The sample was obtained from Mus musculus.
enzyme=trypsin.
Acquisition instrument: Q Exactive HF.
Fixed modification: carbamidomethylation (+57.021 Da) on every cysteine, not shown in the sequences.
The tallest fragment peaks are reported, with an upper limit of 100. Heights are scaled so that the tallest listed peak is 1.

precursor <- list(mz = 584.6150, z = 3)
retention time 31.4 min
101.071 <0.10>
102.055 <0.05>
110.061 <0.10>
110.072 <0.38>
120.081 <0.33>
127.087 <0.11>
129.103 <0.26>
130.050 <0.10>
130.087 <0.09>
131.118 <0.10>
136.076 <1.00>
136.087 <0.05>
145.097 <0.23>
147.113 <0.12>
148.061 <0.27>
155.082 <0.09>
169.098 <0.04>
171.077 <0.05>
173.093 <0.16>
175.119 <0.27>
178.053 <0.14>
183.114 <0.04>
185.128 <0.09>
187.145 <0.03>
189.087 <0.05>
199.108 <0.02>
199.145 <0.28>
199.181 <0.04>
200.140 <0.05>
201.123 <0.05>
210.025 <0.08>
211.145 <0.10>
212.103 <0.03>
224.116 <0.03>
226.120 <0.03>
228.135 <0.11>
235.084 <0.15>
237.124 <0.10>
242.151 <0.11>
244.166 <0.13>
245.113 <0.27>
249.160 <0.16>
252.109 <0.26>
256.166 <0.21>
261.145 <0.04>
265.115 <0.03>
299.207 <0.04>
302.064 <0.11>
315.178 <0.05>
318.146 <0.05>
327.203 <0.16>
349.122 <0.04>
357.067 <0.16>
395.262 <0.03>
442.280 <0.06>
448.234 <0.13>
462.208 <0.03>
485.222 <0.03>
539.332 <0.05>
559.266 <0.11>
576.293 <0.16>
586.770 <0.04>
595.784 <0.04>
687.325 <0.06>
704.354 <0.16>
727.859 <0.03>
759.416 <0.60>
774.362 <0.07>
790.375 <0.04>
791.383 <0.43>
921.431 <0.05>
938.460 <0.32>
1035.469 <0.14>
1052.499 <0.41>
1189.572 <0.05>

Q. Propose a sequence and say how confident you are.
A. ATYINHNFSQQCLR - 0.99

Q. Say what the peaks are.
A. 101.071 = imm(Q), 110.072 = imm(H), 120.081 = imm(F), 136.076 = imm(Y), 145.097 = a_2, 155.082 = b_2-H2O, 173.093 = b_2, 175.119 = y_1, 200.140 = IN-CO internal, 224.116 = NH-CO internal, 228.135 = IN internal, 252.109 = NH internal, 318.146 = b_3-H2O, 448.234 = y_3, 559.266 = y_4-NH3, 576.293 = y_4, 586.770 = y_9-NH3^2, 687.325 = y_5-NH3, 704.354 = y_5, 774.362 = y_6-NH3, 790.375 = y_12^2, 791.383 = y_6, 921.431 = y_7-NH3, 938.460 = y_7, 1035.469 = y_8-NH3, 1052.499 = y_8, 1189.572 = y_9